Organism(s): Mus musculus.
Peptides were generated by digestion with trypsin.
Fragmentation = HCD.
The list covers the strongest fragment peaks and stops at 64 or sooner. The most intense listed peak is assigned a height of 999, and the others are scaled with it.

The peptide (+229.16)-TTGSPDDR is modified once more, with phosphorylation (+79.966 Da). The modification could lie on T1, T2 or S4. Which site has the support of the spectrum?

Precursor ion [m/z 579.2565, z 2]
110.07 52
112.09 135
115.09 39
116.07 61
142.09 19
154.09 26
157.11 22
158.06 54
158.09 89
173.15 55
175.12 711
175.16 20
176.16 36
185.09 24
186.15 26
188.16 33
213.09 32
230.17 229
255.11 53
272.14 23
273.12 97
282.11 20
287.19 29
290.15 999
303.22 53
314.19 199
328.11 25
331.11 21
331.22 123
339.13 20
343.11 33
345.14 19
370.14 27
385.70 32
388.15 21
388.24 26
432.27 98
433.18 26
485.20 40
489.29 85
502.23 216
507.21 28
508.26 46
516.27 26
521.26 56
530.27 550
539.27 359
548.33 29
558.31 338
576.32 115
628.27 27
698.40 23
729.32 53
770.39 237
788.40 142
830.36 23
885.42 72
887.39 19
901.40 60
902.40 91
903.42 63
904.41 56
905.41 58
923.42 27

The modification is on S4: (+229.16)-TTGS(+79.97)PDDR. b2 at 432.27 and b3 at 489.29 will fit S4 but will not fit T2. Putting the modification on S4 matches b1 at 331.22, b2 at 432.27 and b3 at 489.29; putting it on T1 does not.

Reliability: secure, 99%
Assigned peaks: 112.09 [immonium R-NH3] | 157.11 [y1-H2O] | 158.09 [y1-NH3] | 175.12 [y1] | 185.09 [internal-PD-CO] | 213.09 [internal-PD] | 230.17 [cleaved tag] | 272.14 [y2-H2O] | 273.12 [y2-NH3] | 290.15 [y2] | 303.22 [a1] | 328.11 [internal-PDD] | 331.22 [b1] | 388.15 [y3-NH3] | 432.27 [b2] | 485.20 [y4-NH3] | 489.29 [b3] | 502.23 [y4] | 530.27 [precursor-H3PO4++] | 558.31 [b4-H3PO4] | 628.27 [y6-H3PO4] | 729.32 [y7-H3PO4] | 770.39 [b6-H3PO4] | 885.42 [b7-H3PO4]